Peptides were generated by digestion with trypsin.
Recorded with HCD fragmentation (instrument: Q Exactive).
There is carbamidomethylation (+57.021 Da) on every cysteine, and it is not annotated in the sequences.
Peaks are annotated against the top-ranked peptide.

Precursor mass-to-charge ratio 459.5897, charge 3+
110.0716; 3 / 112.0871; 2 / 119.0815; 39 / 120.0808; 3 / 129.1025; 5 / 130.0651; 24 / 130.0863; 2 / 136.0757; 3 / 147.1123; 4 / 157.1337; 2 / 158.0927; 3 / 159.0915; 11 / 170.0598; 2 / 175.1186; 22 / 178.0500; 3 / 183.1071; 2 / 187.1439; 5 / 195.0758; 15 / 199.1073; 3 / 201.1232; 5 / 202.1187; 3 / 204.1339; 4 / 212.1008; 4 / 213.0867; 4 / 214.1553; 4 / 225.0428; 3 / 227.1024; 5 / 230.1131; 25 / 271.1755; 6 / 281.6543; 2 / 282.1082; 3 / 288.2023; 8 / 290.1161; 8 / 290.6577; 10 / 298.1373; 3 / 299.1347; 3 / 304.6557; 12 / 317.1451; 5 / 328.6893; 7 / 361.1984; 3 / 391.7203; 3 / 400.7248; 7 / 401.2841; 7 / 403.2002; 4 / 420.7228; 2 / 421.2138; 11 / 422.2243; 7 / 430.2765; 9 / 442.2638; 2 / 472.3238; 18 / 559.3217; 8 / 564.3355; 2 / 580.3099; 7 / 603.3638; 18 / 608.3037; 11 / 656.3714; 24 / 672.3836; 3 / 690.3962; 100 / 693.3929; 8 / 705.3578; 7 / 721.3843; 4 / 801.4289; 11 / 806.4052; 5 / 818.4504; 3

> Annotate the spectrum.
656.3714 [y6] | 175.1186 [y1] | 304.6557 [b5^2] | 608.3037 [b5] | 159.0915 [imm. W] | 430.2765 [y4] | 559.3217 [y5] | 693.3929 [a6] | 422.2243 [b4] | 580.3099 [a5] | 328.6893 [y6^2] | 721.3843 [b6] | 110.0716 [imm. H] | 298.1373 [int(PEA)] | 361.1984 [b6^2] | 158.0927 [y1-NH3] | 183.1071 [b3^2] | 112.0871 [imm. R-NH3]

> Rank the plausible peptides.
RAHGWLPEALAR [probable, 95%]